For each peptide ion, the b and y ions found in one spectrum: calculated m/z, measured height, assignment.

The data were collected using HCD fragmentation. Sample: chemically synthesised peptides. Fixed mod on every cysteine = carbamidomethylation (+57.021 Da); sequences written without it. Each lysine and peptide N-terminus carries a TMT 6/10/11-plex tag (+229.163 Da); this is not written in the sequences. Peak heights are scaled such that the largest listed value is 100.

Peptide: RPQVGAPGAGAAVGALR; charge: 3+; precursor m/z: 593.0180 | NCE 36
175.119 [96] <y1>
193.639 [5] <b1^2>
288.203 [6] <y2>
306.195 [9] <b3^2>
384.240 [36] <b5^2>
386.271 [13] <b1>
416.262 [34] <y4>
419.758 [62] <b6^2>
468.285 [27] <b7^2>
470.272 [81] <y11^2>
483.324 [6] <b2>
496.796 [46] <b8^2>
505.791 [5] <y12^2>
515.330 [32] <y5>
532.314 [34] <b9^2>
560.825 [60] <b10^2>
583.836 [6] <y14^2>
586.367 [43] <y6>
596.343 [63] <b11^2>
611.383 [6] <b3>
631.862 [79] <b12^2>
657.404 [18] <y7>
681.396 [31] <b13^2>
696.391 [6] <y16^2>
709.907 [43] <b14^2>
714.426 [70] <y8>
745.425 [32] <b15^2>
767.473 [17] <b5>
785.463 [35] <y9>
801.968 [12] <b16^2>
838.510 [64] <b6>
842.484 [86] <y10>
939.537 [100] <y11>
992.584 [10] <b8>
1010.574 [10] <y12>
1067.596 [12] <y13>
1120.642 [8] <b10>

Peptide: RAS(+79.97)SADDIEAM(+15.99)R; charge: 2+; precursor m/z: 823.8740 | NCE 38
175.119 [100] <y1>
322.154 [3] <y2>
386.271 [87] <b1>
393.191 [39] <y3>
449.205 [8] <b6^2>
457.308 [27] <b2>
506.719 [17] <b7^2>
522.234 [5] <y4>
563.261 [5] <b8^2>
627.782 [15] <b9^2>
635.318 [49] <y5>
663.300 [10] <b10^2>
750.345 [37] <y6>
1012.430 [18] <b7>
1023.441 [9] <y9>
1125.514 [4] <b8>

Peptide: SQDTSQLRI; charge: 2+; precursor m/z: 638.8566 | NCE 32
288.203 [6] <y2>
317.202 [11] <b1>
445.261 [11] <b2>
560.288 [100] <b3>
573.309 [56] <b8^2>
616.378 [6] <y5>
661.335 [11] <b4>
717.425 [61] <y6>
748.367 [11] <b5>
876.426 [22] <b6>
960.511 [6] <y8>
989.510 [6] <b7>

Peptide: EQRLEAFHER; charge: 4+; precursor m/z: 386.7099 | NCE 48
175.119 [100] <y1>
221.114 [24] <y3^2>
294.648 [2] <y4^2>
304.162 [80] <y2>
322.190 [92] <b3^2>
359.213 [40] <b1>
378.732 [11] <b4^2>
441.220 [35] <y3>
443.253 [44] <b5^2>
478.772 [2] <b6^2>
487.271 [23] <b2>
588.289 [7] <y4>
643.372 [2] <b3>
659.326 [5] <y5>
788.369 [2] <y6>
885.499 [3] <b5>

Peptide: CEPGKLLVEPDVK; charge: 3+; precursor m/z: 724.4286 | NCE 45
376.276 [70] <y1>
390.201 [55] <b1>
475.344 [100] <y2>
515.791 [45] <b5^2>
519.243 [62] <b2>
572.333 [49] <b6^2>
590.371 [15] <y3>
616.296 [5] <b3>
628.875 [35] <b7^2>
673.318 [9] <b4>
678.410 [9] <b8^2>
687.424 [68] <y4>
742.931 [8] <b9^2>
816.466 [16] <y5>
827.021 [5] <y11^2>
848.971 [4] <b11^2>
915.535 [12] <y6>
1028.619 [7] <y7>
1030.576 [15] <b5>
1141.703 [5] <y8>
1143.660 [8] <b6>
1256.744 [7] <b7>

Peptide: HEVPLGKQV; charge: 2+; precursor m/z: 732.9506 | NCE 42
367.229 [45] <b1>
496.272 [100] <b2>
595.340 [41] <b3>
603.403 [6] <y3>
610.382 [5] <b7^2>
660.424 [23] <y4>
692.393 [2] <b4>
773.508 [8] <y5>
805.477 [4] <b5>
870.561 [67] <y6>
969.629 [10] <y7>
1098.672 [5] <y8>